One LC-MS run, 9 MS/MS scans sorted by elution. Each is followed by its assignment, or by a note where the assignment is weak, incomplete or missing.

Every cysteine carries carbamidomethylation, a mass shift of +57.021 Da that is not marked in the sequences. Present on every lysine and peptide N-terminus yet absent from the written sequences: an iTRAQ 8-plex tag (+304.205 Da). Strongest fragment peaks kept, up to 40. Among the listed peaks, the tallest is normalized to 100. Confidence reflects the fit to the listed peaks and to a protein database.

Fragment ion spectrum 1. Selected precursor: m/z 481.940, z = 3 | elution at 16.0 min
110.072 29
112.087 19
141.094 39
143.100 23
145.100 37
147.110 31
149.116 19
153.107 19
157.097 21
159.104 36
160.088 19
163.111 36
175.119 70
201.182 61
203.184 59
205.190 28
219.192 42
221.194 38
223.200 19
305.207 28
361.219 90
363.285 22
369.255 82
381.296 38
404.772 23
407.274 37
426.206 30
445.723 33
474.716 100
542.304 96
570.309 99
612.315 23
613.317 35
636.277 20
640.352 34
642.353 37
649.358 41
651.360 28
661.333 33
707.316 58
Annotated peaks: 542.304 (b4++) | 361.219 (y3) | 369.255 (b1++) | 175.119 (y1) | 707.316 (y6) | 404.772 (b2++) | 636.277 (y5) | 112.087 (Imm-R-NH3)
Rank 1: KACDVSR
How sure: 0.90
Close rivals: nothing close
Residues the ladder does not order: C3-D4, V5-S6

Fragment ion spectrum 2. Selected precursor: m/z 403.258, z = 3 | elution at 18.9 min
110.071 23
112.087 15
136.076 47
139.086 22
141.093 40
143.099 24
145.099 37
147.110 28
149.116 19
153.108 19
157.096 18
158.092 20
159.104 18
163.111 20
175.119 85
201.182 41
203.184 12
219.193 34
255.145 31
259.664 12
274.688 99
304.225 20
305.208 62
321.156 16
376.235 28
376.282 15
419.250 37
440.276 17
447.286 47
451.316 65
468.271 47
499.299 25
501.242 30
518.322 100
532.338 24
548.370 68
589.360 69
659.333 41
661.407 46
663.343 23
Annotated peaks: 518.322 (b3) | 274.688 (y2++) | 589.360 (b4) | 548.370 (y2) | 451.316 (y1) | 447.286 (b2)
Rank 1: AAAAAPK
How sure: 0.98
Close rivals: nothing close
Residues the ladder does not order: A1-A2

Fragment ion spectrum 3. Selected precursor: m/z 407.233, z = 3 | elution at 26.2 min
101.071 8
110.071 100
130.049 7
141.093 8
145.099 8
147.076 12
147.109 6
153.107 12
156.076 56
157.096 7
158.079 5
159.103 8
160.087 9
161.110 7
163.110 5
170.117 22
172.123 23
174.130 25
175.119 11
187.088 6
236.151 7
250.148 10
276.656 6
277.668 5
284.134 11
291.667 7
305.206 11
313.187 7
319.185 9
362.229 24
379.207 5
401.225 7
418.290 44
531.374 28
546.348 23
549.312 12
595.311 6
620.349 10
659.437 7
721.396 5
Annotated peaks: 110.071 (Imm-H) | 362.229 (b1) | 549.312 (y5) | 175.119 (y1) | 620.349 (y6) | 250.148 (b2++) | 291.667 (b3-H2O++) | 401.225 (parent-H2O+++) | 721.396 (y7) | 379.207 (y3)
Rank 1: GHTAGIFGR
How sure: 0.99
Close rivals: nothing close
Taxon: Penaeus vannamei
Residues the ladder does not order: G5-I6, F7-G8

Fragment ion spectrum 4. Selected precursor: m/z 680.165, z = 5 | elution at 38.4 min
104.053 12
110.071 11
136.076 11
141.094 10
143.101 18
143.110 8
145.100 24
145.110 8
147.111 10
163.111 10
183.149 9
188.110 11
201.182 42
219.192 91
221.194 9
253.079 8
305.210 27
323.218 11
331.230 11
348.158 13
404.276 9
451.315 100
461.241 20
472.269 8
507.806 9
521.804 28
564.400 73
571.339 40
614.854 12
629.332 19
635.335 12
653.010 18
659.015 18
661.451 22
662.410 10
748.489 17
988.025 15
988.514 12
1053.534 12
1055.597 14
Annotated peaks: 451.315 (y1) | 564.400 (y2) | 305.210 (intact tag) | 661.451 (y3) | 659.015 (b14+++) | 748.489 (y4) | 988.025 (b14++) | 635.335 (b13+++) | 1053.534 (b15++) | 104.053 (Imm-M) | 110.071 (Imm-H) | 331.230 (y3++)
Rank 1: AKDHIGIEGDDGSAMVEDTVSPIK
How sure: 0.90
Close rivals: nothing close
Taxon: Penaeus vannamei
Residues the ladder does not order: A1-S13, V16-V20

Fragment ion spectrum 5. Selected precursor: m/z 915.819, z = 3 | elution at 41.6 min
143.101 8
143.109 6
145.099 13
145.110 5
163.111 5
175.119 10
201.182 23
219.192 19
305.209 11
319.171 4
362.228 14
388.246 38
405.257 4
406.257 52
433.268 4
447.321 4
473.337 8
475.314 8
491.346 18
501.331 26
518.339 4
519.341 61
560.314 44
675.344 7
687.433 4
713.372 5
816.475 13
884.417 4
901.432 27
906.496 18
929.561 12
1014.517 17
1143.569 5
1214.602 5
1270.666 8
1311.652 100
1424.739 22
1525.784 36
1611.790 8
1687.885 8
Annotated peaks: 906.496 (b5) | 175.119 (y1) | 713.372 (y9++) | 433.268 (b1)
Rank 1: QTVCIVLSDDTMQDDKIR
How sure: 0.60
Close rivals: nothing close

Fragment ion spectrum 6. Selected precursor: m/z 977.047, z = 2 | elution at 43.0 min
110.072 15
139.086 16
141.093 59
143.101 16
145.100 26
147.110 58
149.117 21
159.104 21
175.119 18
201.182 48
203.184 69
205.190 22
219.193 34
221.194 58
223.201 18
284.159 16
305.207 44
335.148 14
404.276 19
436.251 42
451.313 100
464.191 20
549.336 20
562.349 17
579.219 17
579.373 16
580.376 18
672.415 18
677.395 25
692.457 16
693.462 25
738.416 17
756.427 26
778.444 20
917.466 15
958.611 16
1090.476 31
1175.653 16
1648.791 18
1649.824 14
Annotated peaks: 451.313 (y1) | 436.251 (b1) | 677.395 (b3) | 778.444 (b4) | 549.336 (b2) | 1175.653 (y8)
Rank 1: MLQTPVDLANDK
How sure: 0.90
Close rivals: nothing close
Taxon: Penaeus vannamei
Residues the ladder does not order: P5-D11

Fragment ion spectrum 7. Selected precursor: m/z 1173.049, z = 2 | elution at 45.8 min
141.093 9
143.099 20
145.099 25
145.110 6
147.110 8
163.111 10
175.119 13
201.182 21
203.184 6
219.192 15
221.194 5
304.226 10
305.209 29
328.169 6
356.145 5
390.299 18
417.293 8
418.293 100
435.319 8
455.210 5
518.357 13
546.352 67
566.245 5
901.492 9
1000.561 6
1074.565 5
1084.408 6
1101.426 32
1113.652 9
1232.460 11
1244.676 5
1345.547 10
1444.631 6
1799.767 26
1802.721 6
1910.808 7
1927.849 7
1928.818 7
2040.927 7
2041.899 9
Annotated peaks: 418.293 (b1) | 546.352 (b2) | 1101.426 (y8) | 1799.767 (y14) | 390.299 (a1) | 175.119 (y1) | 518.357 (a2) | 1232.460 (y9) | 1345.547 (y10) | 901.492 (b5) | 1113.652 (b7) | 1910.808 (y15-NH3) | 1927.849 (y15) | 1444.631 (y11) | 1084.408 (y8-NH3) | 1000.561 (b6) | 1244.676 (b8) | 356.145 (PEE internal) | 455.210 (PEEV internal)
Rank 1: IQPEEVLMPSCCVCYR
How sure: 0.90
Close rivals: nothing close
Taxon: Penaeus vannamei
Residues the ladder does not order: P3-E5, P9-Y15

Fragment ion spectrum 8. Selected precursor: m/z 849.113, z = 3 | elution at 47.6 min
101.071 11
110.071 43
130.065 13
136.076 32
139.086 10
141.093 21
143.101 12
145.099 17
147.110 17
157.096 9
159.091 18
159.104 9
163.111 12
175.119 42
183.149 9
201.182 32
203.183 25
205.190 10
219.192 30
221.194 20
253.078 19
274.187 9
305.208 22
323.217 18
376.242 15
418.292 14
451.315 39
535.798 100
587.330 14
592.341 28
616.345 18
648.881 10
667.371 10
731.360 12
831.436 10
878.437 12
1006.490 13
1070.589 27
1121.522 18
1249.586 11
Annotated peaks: 535.798 (b8++) | 175.119 (y1) | 592.341 (b9++) | 1070.589 (b8) | 616.345 (y5) | 1121.522 (y9) | 1006.490 (y8) | 878.437 (y7) | 1249.586 (y10) | 101.071 (Imm-Q) | 648.881 (b10++)
Rank 1: RPTAPGADILQDQFDLVNDR
How sure: 0.90
Close rivals: nothing close
Taxon: Penaeus vannamei
Residues the ladder does not order: R1-D8, F14-D15, L16-D19

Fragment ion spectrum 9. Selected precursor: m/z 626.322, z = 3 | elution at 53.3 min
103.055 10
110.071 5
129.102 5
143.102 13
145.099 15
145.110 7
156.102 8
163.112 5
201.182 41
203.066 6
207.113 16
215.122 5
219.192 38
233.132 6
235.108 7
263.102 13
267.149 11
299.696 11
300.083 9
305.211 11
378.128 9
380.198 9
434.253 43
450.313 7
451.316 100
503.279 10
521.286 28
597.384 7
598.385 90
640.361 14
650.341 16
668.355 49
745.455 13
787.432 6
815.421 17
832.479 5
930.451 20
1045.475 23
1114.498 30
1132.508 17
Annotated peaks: 451.316 (y1) | 598.385 (y2) | 668.355 (b3) | 434.253 (b1) | 1114.498 (b7-H2O) | 521.286 (b2) | 1045.475 (b6) | 930.451 (b5) | 1132.508 (b7) | 815.421 (b4) | 650.341 (b3-H2O) | 207.113 (SF-CO internal) | 640.361 (a3) | 745.455 (y3) | 263.102 (FD internal) | 299.696 (y2++) | 305.211 (intact tag) | 503.279 (b2-H2O) | 378.128 (FDD internal) | 235.108 (SF internal) | 787.432 (a4) | 203.066 (DS internal) | 832.479 (y4)
Rank 1: ESFFDDSFFK
How sure: 0.99
Close rivals: nothing close
Taxon: Penaeus vannamei
Residues the ladder does not order: none

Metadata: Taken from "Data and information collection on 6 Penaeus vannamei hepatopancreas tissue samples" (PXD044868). Origin (species): Penaeus vannamei. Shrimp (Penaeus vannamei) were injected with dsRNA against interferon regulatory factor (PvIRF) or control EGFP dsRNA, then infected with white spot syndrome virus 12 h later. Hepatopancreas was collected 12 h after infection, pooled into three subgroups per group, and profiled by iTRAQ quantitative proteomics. Recorded for this sample: material: hepatopancreas; treatment: white spot syndrome virus infection; time: 12 h post infection. Proteolysis was carried out with trypsin. Acquired on Q Exactive HF.